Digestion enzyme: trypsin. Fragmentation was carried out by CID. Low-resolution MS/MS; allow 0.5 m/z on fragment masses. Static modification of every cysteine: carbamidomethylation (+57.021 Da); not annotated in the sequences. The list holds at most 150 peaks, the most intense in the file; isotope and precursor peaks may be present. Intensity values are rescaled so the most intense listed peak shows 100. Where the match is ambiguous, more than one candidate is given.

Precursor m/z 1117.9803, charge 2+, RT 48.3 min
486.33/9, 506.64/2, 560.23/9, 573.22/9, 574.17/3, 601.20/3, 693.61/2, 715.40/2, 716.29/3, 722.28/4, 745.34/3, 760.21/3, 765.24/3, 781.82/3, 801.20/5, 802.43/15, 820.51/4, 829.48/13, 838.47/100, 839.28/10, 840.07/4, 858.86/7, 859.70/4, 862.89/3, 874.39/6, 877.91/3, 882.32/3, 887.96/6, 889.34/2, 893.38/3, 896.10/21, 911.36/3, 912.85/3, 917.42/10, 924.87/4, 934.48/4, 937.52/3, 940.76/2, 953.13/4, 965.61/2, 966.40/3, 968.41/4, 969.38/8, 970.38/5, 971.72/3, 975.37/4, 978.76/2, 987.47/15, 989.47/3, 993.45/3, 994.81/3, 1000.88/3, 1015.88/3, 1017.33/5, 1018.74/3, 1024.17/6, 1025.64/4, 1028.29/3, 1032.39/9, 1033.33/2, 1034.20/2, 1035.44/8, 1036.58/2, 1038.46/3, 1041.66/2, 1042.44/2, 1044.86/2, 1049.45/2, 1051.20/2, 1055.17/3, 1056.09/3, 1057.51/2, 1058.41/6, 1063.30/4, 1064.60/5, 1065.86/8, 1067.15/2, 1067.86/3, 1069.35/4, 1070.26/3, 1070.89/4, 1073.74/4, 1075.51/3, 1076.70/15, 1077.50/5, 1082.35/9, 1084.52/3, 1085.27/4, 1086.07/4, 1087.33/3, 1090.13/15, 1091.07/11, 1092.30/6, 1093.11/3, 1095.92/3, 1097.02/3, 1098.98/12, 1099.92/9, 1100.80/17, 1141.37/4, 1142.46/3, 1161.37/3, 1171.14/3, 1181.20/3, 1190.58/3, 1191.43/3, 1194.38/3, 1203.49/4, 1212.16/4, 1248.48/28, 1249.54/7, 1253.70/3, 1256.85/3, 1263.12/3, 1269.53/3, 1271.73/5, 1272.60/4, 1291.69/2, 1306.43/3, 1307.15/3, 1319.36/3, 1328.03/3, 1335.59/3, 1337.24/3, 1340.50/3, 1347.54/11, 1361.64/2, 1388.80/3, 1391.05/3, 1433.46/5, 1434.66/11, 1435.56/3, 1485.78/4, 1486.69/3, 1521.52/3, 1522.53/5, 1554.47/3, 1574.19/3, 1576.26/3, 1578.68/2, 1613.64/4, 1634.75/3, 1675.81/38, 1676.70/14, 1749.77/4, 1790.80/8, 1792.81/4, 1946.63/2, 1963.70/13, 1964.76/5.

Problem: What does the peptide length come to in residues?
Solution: Its length is 22 residues.

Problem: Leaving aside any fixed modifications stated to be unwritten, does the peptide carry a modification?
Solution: No modifications to list.

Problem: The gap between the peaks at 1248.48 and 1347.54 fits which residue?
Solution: Between the peaks lies a gap of 99.06, matching valine (V), for which the residue mass is 99.07.

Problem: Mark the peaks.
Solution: 486.33 [y4], 745.34 [y7], 802.43 [y8], 917.42 [y9], 1032.39 [y10], 1248.48 [y12], 1347.54 [y13], 1434.66 [y14], 1578.68 [y16], 1675.81 [y17], 838.47 [y17 2+], 1790.80 [y18], 896.10 [y18 2+], 560.23 [b5], 987.47 [b10], 1203.49 [b12], 1963.70 [b20], 829.48 [y17-H2O 2+], 969.38 [b10-H2O], 970.38 [b10-H2O isotope], 1033.33 [y10 isotope], 1249.54 [y12 isotope], 1435.56 [y14 isotope], 1676.70 [y17 isotope], 1964.76 [b20 isotope]

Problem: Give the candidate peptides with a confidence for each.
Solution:
  TDDIDPGSSVSEDDGGSDTLPR - 99%